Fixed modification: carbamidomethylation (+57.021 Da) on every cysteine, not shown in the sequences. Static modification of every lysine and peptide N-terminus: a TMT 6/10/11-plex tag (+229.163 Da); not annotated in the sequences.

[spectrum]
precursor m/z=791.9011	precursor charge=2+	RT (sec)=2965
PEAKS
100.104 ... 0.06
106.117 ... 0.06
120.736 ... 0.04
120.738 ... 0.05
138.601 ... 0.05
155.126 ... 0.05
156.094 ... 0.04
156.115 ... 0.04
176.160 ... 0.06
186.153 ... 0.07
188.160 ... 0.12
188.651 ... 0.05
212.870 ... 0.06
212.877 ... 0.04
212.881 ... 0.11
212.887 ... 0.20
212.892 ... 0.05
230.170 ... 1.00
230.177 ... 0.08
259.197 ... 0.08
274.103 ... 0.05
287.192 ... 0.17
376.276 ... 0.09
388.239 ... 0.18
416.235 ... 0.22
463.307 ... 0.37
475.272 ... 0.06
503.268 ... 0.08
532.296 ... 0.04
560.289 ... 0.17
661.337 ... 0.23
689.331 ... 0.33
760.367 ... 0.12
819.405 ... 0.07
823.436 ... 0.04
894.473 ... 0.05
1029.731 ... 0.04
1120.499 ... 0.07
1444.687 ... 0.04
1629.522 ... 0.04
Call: GESGEASSADSK, 99%
Elemental formula: C58[13C]8H109N15[15N]2O27
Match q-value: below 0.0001
Protein match: LD15904p (pzg, Q9VP57)
Observed mass: 1581.788 Da
Stretches of unproven order: S7-D10
Annotated peaks: 230.170 (cleaved tag) | 259.197 (a1) | 274.103 (int ESG) | 287.192 (b1) | 376.276 (y1) | 388.239 (a2) | 416.235 (b2) | 463.307 (y2) | 475.272 (a3) | 503.268 (b3) | 532.296 (a4) | 560.289 (b4) | 661.337 (a5) | 689.331 (b5) | 760.367 (b6) | 823.436 (y6) | 894.473 (y7) | 1120.499 (b10)

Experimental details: The specimen is from Drosophila melanogaster. Experimental condition: material: whole embryos; time: 3-5 h after egg laying (post-MZT); extract: iPOND streptavidin pull-down of EdU-labelled nascent chromatin; multiplexed conditions: EdU pulse and thymidine chase replicates. Proteins were subjected to digestion with trypsin. Precursors were fragmented using HCD.